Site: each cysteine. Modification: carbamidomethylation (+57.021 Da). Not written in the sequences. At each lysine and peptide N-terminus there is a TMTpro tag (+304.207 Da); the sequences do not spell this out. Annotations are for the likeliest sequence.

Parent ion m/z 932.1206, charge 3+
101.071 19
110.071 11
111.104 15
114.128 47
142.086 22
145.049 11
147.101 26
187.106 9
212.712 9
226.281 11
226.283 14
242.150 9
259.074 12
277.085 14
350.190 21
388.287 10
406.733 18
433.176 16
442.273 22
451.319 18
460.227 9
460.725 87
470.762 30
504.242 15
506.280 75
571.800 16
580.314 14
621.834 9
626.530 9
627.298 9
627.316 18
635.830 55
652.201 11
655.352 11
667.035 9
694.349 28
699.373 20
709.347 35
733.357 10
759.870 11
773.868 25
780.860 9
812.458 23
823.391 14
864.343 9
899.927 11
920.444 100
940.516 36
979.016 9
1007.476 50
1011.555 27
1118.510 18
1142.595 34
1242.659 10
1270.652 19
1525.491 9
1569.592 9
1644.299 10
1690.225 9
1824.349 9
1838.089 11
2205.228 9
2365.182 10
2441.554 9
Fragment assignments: 451.319 = y1 | 694.349 = y2 | 823.391 = y3 | 920.444 = y4 | 460.725 = y4 2+ | 1007.476 = y5 | 504.242 = y5 2+ | 442.273 = b1 | 699.373 = b3 | 350.190 = b3 2+ | 812.458 = b4 | 406.733 = b4 2+ | 940.516 = b5 | 470.762 = b5 2+ | 1011.555 = b6 | 506.280 = b6 2+ | 1142.595 = b7 | 571.800 = b7 2+ | 1270.652 = b8 | 635.830 = b8 2+ | 709.347 = b9 2+ | 773.868 = b10 2+ | 1118.510 = y6-NH3 | 627.316 = b8-NH3 2+ | 1242.659 = a8 | 242.150 = internal-LQ | 259.074 = internal-M(+15.99)E-H2O | 277.085 = internal-M(+15.99)E | 101.071 = imm. Q | 110.071 = imm. H
Best hit: HQELQAMQM(+15.99)ELQSPEY(+79.97)K [confident]
PTMs: oxidation on M9 and phosphorylation on Y16 | Formula: C105[13C]14H191N26[15N]4O40PS2 | Mass error: +1.3 ppm | Intensity explained: 68% | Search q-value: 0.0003 | From protein: ALK tyrosine kinase receptor (ALK, Q9UM73) | Residues: 1063-1079 | Protein's organism: Homo sapiens | Precursor neutral mass: 2793.340 Da

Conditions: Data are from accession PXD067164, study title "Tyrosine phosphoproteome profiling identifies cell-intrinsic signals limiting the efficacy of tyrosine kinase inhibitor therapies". The sample is from Homo sapiens. Experimental condition: material: cultured cancer cells; medium: RPMI-1640 with 10% FBS; extract: phosphotyrosine peptide immunoprecipitation then Fe-NTA enrichment. Cleaved with trypsin. Spectra were recorded on Orbitrap Exploris 480 using HCD fragmentation.